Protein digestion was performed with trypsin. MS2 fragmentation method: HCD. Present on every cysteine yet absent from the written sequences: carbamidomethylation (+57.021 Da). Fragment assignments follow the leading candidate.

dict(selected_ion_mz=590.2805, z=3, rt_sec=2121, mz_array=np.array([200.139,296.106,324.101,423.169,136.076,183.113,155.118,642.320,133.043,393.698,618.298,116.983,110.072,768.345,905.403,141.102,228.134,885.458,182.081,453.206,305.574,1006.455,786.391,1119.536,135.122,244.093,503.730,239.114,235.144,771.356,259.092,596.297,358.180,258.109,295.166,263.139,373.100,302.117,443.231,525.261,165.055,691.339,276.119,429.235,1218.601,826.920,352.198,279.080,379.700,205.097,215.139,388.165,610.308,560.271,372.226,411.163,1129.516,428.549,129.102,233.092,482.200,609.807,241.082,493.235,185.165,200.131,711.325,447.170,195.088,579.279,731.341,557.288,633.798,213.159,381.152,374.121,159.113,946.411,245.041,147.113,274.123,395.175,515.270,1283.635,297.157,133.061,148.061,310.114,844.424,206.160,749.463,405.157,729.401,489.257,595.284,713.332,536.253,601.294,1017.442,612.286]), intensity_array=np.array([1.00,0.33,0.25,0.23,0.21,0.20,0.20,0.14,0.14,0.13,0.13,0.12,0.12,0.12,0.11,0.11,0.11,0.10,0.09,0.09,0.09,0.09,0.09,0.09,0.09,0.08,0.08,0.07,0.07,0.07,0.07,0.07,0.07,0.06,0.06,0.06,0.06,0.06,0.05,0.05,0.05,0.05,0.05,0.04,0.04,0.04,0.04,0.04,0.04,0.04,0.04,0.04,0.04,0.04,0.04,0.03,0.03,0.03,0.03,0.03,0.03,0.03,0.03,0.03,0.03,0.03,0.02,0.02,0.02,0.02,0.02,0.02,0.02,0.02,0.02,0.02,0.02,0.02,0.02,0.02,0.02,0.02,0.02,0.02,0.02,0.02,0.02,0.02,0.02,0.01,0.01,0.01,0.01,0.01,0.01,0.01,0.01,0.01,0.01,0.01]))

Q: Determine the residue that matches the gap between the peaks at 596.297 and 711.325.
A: The gap comes to 115.028. The residue that fits is aspartate (D), residue mass 115.027.

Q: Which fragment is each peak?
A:
| m/z | ion |
|---|---|
| 148.061 | y1+ +E |
| 276.119 | y2+ +Q |
| 525.261 | y4+ +K[Label:13C(6)]D |
| 596.297 | y5+ +A |
| 711.325 | y6+ +D |
| 768.345 | y7+ +G |
| 905.403 | y8+ +H |
| 453.206 | y8++ |
| 1006.455 | y9+ +T |
| 503.730 | y9++ |
| 1119.536 | y10+ +I |
| 560.271 | y10++ |
| 1218.601 | y11+ +V |
| 609.807 | y11++ |
| 691.339 | y12++ +Y |
| 771.356 | y13++ +C |
| 228.134 | b2+ +NI |
| 388.165 | b3+ +C |
| 258.109 | y2-H2O+ |
| 259.092 | y2-NH3+ |
| 374.121 | y3-NH3+ |
| 601.294 | y11-NH3++ |
| 200.139 | a2+ |
| 244.093 | internal GDA |
| 310.114 | internal HGD |
| 352.198 | internal ITH |
| 381.152 | internal HGDA |
| 411.163 | internal THGD |
| 423.169 | internal CYV |
| 536.253 | internal ICYV |
| 110.072 | immonium H |
| 133.043 | immonium C(cam) |
| 136.076 | immonium Y |
| 610.308 | y11++ isotope |

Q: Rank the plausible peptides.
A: NICYVITHGDAK[Label:13C(6)]DQE - 99%

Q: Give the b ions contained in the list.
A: b2 and b3.

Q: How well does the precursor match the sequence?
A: The theoretical m/z is 590.2804, which gives an error of +0.2 ppm.